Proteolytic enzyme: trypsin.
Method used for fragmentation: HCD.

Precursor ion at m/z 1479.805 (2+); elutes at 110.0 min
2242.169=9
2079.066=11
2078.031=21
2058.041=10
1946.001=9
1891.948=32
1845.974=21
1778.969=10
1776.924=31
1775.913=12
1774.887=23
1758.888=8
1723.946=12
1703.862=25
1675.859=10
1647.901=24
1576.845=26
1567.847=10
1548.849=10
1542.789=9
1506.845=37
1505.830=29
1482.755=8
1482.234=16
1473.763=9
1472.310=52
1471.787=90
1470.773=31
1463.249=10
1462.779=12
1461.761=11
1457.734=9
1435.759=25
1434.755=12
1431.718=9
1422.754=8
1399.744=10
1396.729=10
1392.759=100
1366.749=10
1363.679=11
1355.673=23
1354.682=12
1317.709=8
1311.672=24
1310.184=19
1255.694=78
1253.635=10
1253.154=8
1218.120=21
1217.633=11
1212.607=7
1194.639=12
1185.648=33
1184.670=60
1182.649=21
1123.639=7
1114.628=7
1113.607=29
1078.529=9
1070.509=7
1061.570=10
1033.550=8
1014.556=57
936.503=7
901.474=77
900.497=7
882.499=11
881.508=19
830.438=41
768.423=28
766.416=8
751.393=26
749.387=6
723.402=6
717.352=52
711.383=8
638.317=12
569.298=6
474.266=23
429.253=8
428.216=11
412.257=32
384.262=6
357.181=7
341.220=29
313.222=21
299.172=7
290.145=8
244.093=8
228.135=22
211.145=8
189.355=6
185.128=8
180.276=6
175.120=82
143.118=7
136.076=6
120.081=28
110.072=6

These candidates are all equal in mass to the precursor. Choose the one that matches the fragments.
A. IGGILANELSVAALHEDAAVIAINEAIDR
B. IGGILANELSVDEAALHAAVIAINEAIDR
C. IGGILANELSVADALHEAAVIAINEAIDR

The answer is B. Matched b and y ion counts: 18 for A, 22 for B and 18 for C.

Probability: 99%
Peak annotations: 110.07 = imm(H) | 143.12 = a2 | 175.12 = y1 | 185.13 = int(LA) | 228.14 = b3 | 244.09 = int(NE) | 290.15 = y2 | 299.17 = int(LAN) | 313.22 = a4 | 341.22 = b4 | 412.26 = int(ILAN) | 428.22 = int(LANE) | 474.27 = y4 | 717.35 = y6 | 751.39 = b8-NH3 | 768.42 = b8 | 830.44 = y7 | 881.51 = b9 | 901.47 = y8 | 1014.56 = y9 | 1113.61 = y10 | 1182.65 = b12 | 1184.67 = y11 | 1217.63 = y23^2 | 1253.15 = y24^2 | 1255.69 = y12 | 1311.67 = b13 | 1392.76 = y13 | 1435.76 = b15-H2O | 1470.77 = precursor-H2O^2 | 1505.83 = y14 | 1506.85 = y14+i | 1548.85 = b16-H2O | 1647.90 = y16 | 1845.97 = b19